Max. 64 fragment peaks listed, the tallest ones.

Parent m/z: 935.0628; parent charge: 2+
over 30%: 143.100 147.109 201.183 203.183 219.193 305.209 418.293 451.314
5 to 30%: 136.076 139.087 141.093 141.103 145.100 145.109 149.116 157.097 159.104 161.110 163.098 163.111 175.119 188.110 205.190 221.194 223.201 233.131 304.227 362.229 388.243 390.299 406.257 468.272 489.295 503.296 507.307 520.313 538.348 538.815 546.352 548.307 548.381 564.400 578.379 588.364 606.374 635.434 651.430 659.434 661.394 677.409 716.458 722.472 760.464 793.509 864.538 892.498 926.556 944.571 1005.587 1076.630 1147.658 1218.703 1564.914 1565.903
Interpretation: [iTRAQ8plex]-TTVATNLAAALSK[iTRAQ8plex]
Est. probability: 0.99
Calculated mass: 1868.1192 Da | Error: -4.4 ppm | Matched intensity: 26% | Bond coverage: 11 of 12 | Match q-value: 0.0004 | Neutral mass: 1868.111 Da
What each peak is: 305.209 [intact tag], 406.257 [b1], 451.314 [y1], 489.295 [b2-H2O], 507.307 [b2], 538.348 [y2], 578.379 [a3], 588.364 [b3-H2O], 606.374 [b3], 651.430 [y3], 677.409 [b4], 722.472 [y4], 793.509 [y5], 864.538 [y6], 892.498 [b6], 926.556 [precursor-NH3++], 1005.587 [b7], 1076.630 [b8], 1147.658 [b9], 1218.703 [b10]

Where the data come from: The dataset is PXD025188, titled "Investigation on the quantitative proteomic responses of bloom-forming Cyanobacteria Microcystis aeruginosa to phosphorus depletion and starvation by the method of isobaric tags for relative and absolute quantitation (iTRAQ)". organism=Microcystis aeruginosa. Recorded for this sample: strain: FACHB-905; material: cells; medium: BG-11 with varied phosphorus; time: 7 days; mixed conditions: phosphorus 5.4 mg/L (2 replicates), 0.054 mg/L (3 replicates), 0 mg/L (3 replicates); fraction: SCX fraction 5. Protein cleavage by trypsin. How were the spectra acquired? On Q Exactive HF, using HCD.